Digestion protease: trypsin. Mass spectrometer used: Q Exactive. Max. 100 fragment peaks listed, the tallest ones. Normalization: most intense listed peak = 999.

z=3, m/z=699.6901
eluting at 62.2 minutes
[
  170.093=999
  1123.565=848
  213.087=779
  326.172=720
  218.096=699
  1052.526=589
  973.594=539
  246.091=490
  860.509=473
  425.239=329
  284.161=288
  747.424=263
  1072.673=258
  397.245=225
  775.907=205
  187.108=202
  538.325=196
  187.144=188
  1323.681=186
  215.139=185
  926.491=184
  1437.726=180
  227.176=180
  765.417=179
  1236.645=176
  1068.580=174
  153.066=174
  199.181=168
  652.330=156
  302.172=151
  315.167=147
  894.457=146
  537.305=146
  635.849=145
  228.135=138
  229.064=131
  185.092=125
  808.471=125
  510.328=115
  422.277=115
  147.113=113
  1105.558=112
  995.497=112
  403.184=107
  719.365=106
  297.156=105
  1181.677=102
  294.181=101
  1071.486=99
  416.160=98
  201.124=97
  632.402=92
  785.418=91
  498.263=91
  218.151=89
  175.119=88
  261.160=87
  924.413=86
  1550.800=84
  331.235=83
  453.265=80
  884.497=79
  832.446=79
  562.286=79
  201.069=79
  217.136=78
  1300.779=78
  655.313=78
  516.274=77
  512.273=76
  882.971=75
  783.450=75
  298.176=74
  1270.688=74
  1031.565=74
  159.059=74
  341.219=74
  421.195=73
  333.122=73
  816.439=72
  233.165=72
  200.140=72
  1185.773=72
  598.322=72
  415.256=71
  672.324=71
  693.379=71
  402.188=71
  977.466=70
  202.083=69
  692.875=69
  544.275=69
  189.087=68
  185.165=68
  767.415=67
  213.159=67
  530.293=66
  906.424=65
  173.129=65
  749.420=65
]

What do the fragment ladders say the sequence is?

Precursor: m/z 699.6901; charge: 3+; neutral mass: 2096.048 Da.

y series, reading in from the C-terminus, initial value water plus a proton (19.018):
y1 147.113: +128.095 = K
y2 294.181: +147.068 = F
y3 422.277: +128.096 = K
y4 537.305: +115.028 = D
y5 652.330: +115.025 = D
y6 765.417: +113.087 = L/I
y7 894.457: +129.040 = E
y8 995.497: +101.040 = T
y9 1052.526: +57.029 = G
y10 1123.565: +71.039 = A
y11 1236.645: +113.080 = L/I
y12 1323.681: +87.036 = S
y13 1437.726: +114.045 = N
y14 1550.800: +113.074 = L/I
Interval from the last y ion to the full peptide (MH+): 546.26 = an unread stretch

Reading from the N-terminal end, the b series starts at a proton (1.007):
b2 246.091: +245.084 = a gap, perhaps M + N
b3 333.122: +87.031 = S

Joining the ladders at b 333.122 and y 1550.800: 214.14 = a gap, perhaps L/I + T

The steps fix (245.084 Da)S(214.14 Da)LNSLAGTELDDKFK, where a mass stands for residues that they leave open. Mass does not tell L from I, so L stands for either.

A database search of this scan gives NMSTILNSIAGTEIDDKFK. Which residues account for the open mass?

245.084 = NM (calculated 245.083)
214.14 = TI (calculated 214.132)
Total: 2096.046 Da calculated, 2096.048 Da from the precursor.

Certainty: very high
Annotated peaks:
- y1, 147.113
- a2, 218.096
- b2-NH3, 229.064
- b2, 246.091
- int. STI-H2O, 284.161
- y2, 294.181
- int. LNS-H2O, 297.156
- int. STI, 302.172
- int. LNS, 315.167
- b3, 333.122
- int. ILN, 341.219
- int. STIL, 415.256
- b4-H2O, 416.160
- y3, 422.277
- y4, 537.305
- y10++, 562.286
- y5, 652.330
- y13++, 719.365
- y6, 765.417
- y14++, 775.907
- y15++, 832.446
- y16++, 882.971
- y7, 894.457
- y17++, 926.491
- y8, 995.497
- y9, 1052.526
- y10-H2O, 1105.558
- y10, 1123.565
- y11, 1236.645
- y12, 1323.681
- y13, 1437.726
- y14, 1550.800
Further peaks fit a co-eluting peptide: IHSAQGNTDFILINPAAFTHTSVALR/4 at m/z 699.37, with y1 175.119, y7 783.450, y8 884.497, b9 924.413, y9 1031.565, b10 1071.486, y12 1270.688